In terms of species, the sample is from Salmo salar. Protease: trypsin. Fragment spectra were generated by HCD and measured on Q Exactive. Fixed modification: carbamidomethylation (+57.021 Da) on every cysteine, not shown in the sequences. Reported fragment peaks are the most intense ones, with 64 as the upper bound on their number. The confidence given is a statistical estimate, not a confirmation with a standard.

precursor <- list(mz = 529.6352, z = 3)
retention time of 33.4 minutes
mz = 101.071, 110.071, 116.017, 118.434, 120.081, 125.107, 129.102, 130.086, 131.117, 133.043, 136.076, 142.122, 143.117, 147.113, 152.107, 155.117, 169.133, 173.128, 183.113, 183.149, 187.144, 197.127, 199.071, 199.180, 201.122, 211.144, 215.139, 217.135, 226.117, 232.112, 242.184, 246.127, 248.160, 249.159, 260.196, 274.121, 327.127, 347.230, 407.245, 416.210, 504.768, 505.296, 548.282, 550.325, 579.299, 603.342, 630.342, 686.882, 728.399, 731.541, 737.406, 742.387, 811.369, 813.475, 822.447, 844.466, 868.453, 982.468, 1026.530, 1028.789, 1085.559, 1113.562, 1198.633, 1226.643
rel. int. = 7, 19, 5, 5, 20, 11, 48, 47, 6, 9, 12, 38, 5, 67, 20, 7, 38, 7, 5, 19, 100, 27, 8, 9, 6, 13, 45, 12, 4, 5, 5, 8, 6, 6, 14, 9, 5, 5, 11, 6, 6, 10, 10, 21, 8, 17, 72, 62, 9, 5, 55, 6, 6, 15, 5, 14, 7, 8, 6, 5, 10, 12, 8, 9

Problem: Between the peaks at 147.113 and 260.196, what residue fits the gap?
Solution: The peaks are 113.083 apart, matching leucine or isoleucine (L/I) with residue mass 113.084.

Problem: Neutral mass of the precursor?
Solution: 1585.884 Da, from (m/z − 1.00728) × 3.

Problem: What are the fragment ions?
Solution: y1 +K at 147.113 | y2 +I at 260.196 | y3 +S at 347.230 | y5 +GT at 505.296 | y10²⁺ at 550.325 | y11²⁺ +C at 630.342 | y12²⁺ +I at 686.882 | y13²⁺ +T at 737.406 | b2 +LT at 215.139 | y1-H2O at 129.102 | y1-NH3 at 130.086 | y2-H2O at 242.184 | y13-H2O²⁺ at 728.399 | b2-H2O at 197.127 | a2 at 187.144 | internal SI-CO at 173.128 | internal SI-H2O at 183.113 | internal PL-CO at 183.149 | internal SI at 201.122 | internal PL at 211.144 | internal IC-CO at 246.127 | internal IC at 274.121 | internal CVR at 416.210 | imm. C(cam) at 133.043

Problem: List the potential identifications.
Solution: LTICVRPLEGTSIK (0.99)

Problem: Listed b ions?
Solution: b2.